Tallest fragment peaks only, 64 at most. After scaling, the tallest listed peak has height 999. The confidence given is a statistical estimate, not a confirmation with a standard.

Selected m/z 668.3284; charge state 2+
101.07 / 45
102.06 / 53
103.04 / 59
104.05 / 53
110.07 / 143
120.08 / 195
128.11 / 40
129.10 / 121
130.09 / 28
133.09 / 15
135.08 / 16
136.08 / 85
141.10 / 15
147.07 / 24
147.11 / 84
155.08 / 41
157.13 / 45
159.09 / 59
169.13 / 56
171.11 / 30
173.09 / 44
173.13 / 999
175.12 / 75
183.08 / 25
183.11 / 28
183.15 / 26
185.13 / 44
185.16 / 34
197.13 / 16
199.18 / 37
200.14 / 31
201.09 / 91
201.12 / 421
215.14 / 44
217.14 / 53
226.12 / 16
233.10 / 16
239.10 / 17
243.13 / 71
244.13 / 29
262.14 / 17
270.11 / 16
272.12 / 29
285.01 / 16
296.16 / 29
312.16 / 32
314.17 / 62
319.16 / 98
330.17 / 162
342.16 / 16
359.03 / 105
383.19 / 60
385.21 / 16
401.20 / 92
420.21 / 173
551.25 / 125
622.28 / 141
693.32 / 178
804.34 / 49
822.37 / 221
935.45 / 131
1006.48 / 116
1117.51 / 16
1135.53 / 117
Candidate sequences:
1) SIEALEAAMTGDK, probability 99%
Calculated mass: 1334.6388 Da
Intensity explained: 75%
Measured neutral mass: 1334.642 Da
Residues the ladder does not order: S1-I2
Marked peaks:
m/z 173.13: a2
m/z 201.12: b2
m/z 822.37: y8
m/z 693.32: y7
m/z 420.21: y4
m/z 330.17: b3
m/z 622.28: y6
m/z 935.45: y9
m/z 551.25: y5
m/z 129.10: y1-H2O
m/z 1135.53: y11
m/z 1006.48: y10
m/z 319.16: y3
m/z 401.20: b4
m/z 201.09: EA internal
m/z 147.11: y1
m/z 243.13: IE internal
m/z 314.17: IEA internal
m/z 383.19: b4-H2O
m/z 102.06: imm. E
m/z 104.05: imm. M
m/z 157.13: AL-CO internal
m/z 185.13: AL internal
m/z 215.14: IE-CO internal
m/z 173.09: EA-CO internal
m/z 312.16: b3-H2O
m/z 272.12: EAA internal
m/z 296.16: IEA-H2O internal
m/z 244.13: y2-H2O
m/z 130.09: y1-NH3
m/z 183.11: b2-H2O
m/z 183.08: EA-H2O internal
m/z 262.14: y2
m/z 233.10: MT internal
m/z 385.21: ALEA internal
m/z 1117.51: y11-H2O

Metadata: The digest was prepared with trypsin. Data acquired on Q Exactive.